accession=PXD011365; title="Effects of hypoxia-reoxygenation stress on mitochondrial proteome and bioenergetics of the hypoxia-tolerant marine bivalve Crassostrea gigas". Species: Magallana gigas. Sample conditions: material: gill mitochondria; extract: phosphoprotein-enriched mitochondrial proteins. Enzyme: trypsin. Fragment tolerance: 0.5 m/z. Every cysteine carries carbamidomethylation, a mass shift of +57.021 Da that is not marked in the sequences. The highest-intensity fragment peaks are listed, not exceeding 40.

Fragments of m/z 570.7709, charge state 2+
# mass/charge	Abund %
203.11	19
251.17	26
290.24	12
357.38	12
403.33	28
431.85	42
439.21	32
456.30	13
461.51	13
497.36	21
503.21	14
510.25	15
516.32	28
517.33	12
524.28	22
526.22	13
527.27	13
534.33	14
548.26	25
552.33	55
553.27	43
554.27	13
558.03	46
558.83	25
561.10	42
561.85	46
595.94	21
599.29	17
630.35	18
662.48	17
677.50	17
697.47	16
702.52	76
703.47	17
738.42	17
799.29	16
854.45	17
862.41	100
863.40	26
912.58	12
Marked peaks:
mz,ion
862.41,y6
702.52,y5
561.85,precursor-H2O++
431.85,y6++
439.21,b3
403.33,y3
516.32,y4
863.40,y6 iso1
251.17,a2
497.36,y7++
738.42,b5
703.47,y5 iso1
517.33,y4 iso1
290.24,y2
Sequence: FMCWLLDR (0.99)
Theoretical neutral mass: 1139.5256 Da | Precursor error: +1.4 ppm | Explained intensity: 47% | Bond coverage: 6 of 7 | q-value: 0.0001 | Precursor neutral mass: 1139.527 Da | Residues the ladder does not order: D7-R8